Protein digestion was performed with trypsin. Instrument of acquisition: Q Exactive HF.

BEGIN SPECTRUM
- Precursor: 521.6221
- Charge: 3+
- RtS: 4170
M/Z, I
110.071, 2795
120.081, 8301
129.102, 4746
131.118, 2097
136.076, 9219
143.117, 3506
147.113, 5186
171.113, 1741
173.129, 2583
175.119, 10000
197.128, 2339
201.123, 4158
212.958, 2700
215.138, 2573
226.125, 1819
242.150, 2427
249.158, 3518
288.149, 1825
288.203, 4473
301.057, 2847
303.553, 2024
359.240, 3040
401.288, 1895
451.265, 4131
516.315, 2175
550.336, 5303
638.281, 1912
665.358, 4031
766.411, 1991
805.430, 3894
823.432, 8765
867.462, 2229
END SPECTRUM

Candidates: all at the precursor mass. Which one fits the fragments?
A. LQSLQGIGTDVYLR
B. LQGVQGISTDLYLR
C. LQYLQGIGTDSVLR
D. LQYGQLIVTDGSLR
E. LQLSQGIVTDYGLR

A
Tally of matched b and y ions: 8 for A, 5 for B, 3 for C, 3 for D and 4 for E.

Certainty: 0.99
Fragment assignments: 136.076 -> imm Y; 143.117 -> internal-GI-CO; 171.113 -> internal-GI; 173.129 -> internal-SL-CO; 175.119 -> y(1); 201.123 -> internal-SL; 242.150 -> b(2); 288.203 -> y(2); 451.265 -> y(3); 550.336 -> y(4); 665.358 -> y(5); 766.411 -> y(6); 805.430 -> y(7)-H2O; 823.432 -> y(7)